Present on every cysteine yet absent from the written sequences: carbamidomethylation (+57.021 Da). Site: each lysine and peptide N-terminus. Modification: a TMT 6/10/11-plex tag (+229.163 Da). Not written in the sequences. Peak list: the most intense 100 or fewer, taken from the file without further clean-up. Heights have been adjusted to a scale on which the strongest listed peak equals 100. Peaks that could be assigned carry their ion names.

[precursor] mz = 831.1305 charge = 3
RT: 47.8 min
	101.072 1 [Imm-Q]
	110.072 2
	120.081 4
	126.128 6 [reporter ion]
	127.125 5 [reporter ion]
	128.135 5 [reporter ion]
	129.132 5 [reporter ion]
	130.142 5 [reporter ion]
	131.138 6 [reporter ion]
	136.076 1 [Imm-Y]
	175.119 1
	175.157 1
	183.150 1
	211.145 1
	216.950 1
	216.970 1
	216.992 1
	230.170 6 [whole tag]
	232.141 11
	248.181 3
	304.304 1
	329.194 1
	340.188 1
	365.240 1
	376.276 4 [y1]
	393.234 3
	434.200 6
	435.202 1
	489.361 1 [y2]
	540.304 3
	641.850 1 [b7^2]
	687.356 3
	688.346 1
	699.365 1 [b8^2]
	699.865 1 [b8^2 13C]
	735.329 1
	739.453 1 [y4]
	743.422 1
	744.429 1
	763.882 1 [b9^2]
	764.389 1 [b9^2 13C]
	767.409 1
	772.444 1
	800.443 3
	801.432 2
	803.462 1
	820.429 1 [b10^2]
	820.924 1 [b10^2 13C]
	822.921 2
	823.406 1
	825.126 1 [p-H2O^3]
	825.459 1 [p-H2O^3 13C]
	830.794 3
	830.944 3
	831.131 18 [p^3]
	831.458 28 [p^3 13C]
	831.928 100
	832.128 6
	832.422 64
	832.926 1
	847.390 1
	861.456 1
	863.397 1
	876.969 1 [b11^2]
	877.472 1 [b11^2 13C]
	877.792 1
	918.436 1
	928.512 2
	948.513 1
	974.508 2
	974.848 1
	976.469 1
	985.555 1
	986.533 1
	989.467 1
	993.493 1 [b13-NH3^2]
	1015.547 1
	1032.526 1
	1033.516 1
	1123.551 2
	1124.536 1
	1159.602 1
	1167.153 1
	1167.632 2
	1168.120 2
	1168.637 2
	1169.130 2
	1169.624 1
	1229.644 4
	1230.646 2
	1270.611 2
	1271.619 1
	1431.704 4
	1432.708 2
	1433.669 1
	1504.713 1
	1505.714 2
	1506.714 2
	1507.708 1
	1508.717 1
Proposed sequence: SGYQMEKDELLSYIK
P(correct): 90%
Modified residues: only the fixed ones | Elemental formula: C104[13C]12H186N21[15N]3O33S | Share of listed intensity explained: 26% | Bonds covered: 7 of 14 | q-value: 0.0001 | Taxon: Rattus norvegicus | Measured neutral mass: 2490.370 Da | Order not shown by the fragments: S1-K7, S12-Y13
Further peaks fit a co-eluting peptide: YFFLQSVDSDGR, 2+, precursor 831.92. Ions: y1 175.12, y2 232.14, y4 434.20, b2 540.30, y7 735.33, b5 928.51, y9 976.47, b6 1015.55, b8 1229.64, y11 1270.61, b10 1431.70

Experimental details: Sample origin: Rattus norvegicus. Cleavage enzyme: trypsin. The fragmentation method was HCD, and the measurements were made on Q Exactive HF.